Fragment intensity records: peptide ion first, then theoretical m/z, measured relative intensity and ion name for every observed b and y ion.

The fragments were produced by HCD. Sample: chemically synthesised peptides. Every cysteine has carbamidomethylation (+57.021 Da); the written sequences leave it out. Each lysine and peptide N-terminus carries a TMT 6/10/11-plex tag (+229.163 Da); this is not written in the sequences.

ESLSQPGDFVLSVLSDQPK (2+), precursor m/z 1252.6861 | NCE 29
1. 359.213 : 0.110 = b1
2. 376.276 : 0.160 = y1
3. 446.245 : 0.100 = b2
4. 473.328 : 0.720 = y2
5. 559.329 : 0.200 = b3
6. 601.387 : 0.660 = y3
7. 646.361 : 0.240 = b4
8. 716.414 : 0.110 = y4
9. 774.419 : 1.000 = b5
10. 803.446 : 0.260 = y5
11. 865.980 : 0.060 = y14(2+)
12. 871.472 : 0.030 = b6
13. 916.530 : 0.290 = y6
14. 928.494 : 0.050 = b7
15. 1015.599 : 0.090 = y7
16. 1043.521 : 0.500 = b8
17. 1073.583 : 0.020 = y18(2+)
18. 1102.631 : 0.250 = y8
19. 1190.589 : 0.100 = b9
20. 1215.715 : 0.330 = y9
21. 1289.657 : 0.250 = b10
22. 1314.783 : 0.100 = y10
23. 1402.742 : 0.190 = b11
24. 1461.851 : 0.290 = y11
25. 1489.774 : 0.080 = b12
26. 1588.842 : 0.100 = b13
27. 1633.900 : 0.050 = y13
28. 1701.926 : 0.100 = b14
29. 1730.953 : 0.550 = y14
30. 1788.958 : 0.040 = b15
31. 1859.011 : 0.030 = y15
32. 1903.985 : 0.380 = b16
33. 1946.043 : 0.040 = y16

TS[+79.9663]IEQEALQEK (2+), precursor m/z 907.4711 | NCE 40
1. 331.218 : 0.470 = b1
2. 376.276 : 1.000 = y1
3. 505.318 : 0.560 = y2
4. 633.377 : 0.490 = y3
5. 746.461 : 0.330 = y4
6. 817.498 : 0.270 = y5
7. 946.541 : 0.190 = y6
8. 1074.599 : 0.130 = y7
9. 1203.642 : 0.160 = y8

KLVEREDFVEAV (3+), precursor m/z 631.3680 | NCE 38
1. 118.086 : 0.659 = y1
2. 189.123 : 0.546 = y2
3. 294.218 : 0.136 = b1(2+)
4. 350.760 : 0.114 = b2(2+)
5. 400.294 : 0.114 = b3(2+)
6. 464.815 : 0.136 = b4(2+)
7. 542.866 : 0.045 = b5(2+)
8. 587.428 : 0.045 = b1
9. 607.387 : 0.045 = b6(2+)
10. 664.901 : 1.000 = b7(2+)
11. 738.435 : 0.432 = b8(2+)
12. 787.969 : 0.273 = b9(2+)
13. 852.490 : 0.546 = b10(2+)
14. 888.009 : 0.068 = b11(2+)
15. 928.623 : 0.023 = b4

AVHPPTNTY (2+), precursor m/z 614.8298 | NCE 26
1. 182.081 : 0.010 = y1
2. 301.207 : 0.020 = b1
3. 317.697 : 0.030 = b4(2+)
4. 400.276 : 0.120 = b2
5. 416.748 : 0.090 = b6(2+)
6. 473.769 : 0.170 = b7(2+)
7. 524.293 : 0.180 = b8(2+)
8. 537.335 : 1.000 = b3
9. 595.272 : 0.070 = y5
10. 634.387 : 0.030 = b4
11. 692.325 : 0.980 = y6
12. 829.384 : 0.020 = y7
13. 832.488 : 0.020 = b6
14. 946.531 : 0.010 = b7

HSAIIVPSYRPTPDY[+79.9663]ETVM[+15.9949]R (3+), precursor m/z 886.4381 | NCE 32
1. 175.119 : 0.450 = y1
2. 319.695 : 0.070 = b4(2+)
3. 322.154 : 0.090 = y2
4. 367.229 : 0.720 = b1
5. 376.237 : 0.130 = b5(2+)
6. 421.223 : 0.050 = y3
7. 425.771 : 0.080 = b6(2+)
8. 454.261 : 0.280 = b2
9. 522.270 : 0.120 = y4
10. 525.298 : 0.330 = b3
11. 553.715 : 0.070 = y8(2+)
12. 638.382 : 0.550 = b4
13. 677.396 : 1.000 = b10(2+)
14. 730.816 : 0.070 = y11(2+)
15. 751.466 : 0.480 = b5
16. 776.446 : 0.390 = b12(2+)
17. 812.347 : 0.060 = y12(2+)
18. 850.535 : 0.610 = b6
19. 882.486 : 1.000 = b14(2+)
20. 894.343 : 0.260 = y6
21. 904.390 : 0.280 = y14(2+)
22. 953.924 : 0.070 = y15(2+)
23. 1004.001 : 0.080 = b15(2+)
24. 1010.466 : 0.080 = y16(2+)
25. 1067.008 : 0.070 = y17(2+)
26. 1068.522 : 0.180 = b16(2+)
27. 1102.526 : 0.090 = y18(2+)
28. 1106.422 : 0.120 = y8
29. 1119.046 : 0.060 = b17(2+)
30. 1168.580 : 0.210 = b18(2+)
31. 1304.523 : 0.150 = y10

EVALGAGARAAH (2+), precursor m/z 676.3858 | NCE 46
1. 156.077 : 1.000 = y1
2. 227.114 : 0.160 = y2
3. 298.151 : 0.090 = y3
4. 359.213 : 0.960 = b1
5. 454.252 : 0.020 = y4
6. 458.281 : 0.460 = b2
7. 527.814 : 0.120 = b9(2+)
8. 529.318 : 0.540 = b3
9. 642.402 : 0.230 = b4
10. 653.348 : 0.020 = y7
11. 699.424 : 0.360 = b5
12. 710.369 : 0.080 = y8
13. 770.461 : 0.120 = b6
14. 823.453 : 0.050 = y9
15. 827.482 : 0.200 = b7
16. 894.490 : 0.070 = y10
17. 898.520 : 0.080 = b8
18. 993.559 : 0.070 = y11